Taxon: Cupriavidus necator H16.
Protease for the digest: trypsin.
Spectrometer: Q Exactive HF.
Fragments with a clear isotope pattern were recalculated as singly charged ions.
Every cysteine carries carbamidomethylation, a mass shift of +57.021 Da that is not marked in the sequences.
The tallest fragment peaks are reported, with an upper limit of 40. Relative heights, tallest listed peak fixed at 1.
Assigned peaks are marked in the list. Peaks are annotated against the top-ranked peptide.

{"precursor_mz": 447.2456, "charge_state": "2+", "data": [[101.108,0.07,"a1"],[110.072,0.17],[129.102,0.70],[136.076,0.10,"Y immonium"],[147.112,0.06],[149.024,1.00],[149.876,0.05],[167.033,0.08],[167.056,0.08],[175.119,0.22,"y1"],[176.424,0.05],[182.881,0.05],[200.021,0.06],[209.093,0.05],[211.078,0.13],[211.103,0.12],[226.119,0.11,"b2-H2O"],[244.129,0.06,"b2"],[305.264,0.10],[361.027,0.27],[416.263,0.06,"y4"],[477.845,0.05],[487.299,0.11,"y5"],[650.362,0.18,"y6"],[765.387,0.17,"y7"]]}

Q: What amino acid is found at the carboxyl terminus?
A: Arginine, written R.

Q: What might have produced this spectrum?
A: KDYAGAIR (prob. 99%)